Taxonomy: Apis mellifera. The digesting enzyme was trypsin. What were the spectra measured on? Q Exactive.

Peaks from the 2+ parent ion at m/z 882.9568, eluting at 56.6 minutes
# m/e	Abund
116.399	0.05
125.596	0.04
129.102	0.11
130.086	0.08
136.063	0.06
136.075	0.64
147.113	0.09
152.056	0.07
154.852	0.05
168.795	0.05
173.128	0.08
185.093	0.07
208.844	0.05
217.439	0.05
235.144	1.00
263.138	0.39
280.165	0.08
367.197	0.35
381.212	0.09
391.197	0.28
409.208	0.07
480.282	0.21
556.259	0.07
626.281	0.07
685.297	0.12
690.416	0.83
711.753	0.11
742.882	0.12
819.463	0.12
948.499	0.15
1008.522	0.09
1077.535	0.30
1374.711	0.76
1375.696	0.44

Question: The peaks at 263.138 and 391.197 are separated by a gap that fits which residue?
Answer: Observed difference: 128.059. Matching residue: glutamine (Q). Residue mass: 128.059.

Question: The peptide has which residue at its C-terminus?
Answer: It is lysine (K).

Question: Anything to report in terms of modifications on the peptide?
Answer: No.

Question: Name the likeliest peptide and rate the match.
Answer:
- YVQPSLEEEPLIGYK	99%

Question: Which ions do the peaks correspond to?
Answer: y1 at 147.113; y3 at 367.197; y4 at 480.282; y6 at 690.416; y7 at 819.463; y8 at 948.499; y9 at 1077.535; y12 at 1374.711; b2 at 263.138; b3 at 391.197; y1-18 at 129.102; y1-17 at 130.086; y13-18^2+ at 742.882; a2 at 235.144; internal-PS at 185.093; internal-PSLEE at 556.259; immonium Y at 136.075

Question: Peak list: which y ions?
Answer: y1, y3, y4, y6, y7, y8, y9 and y12.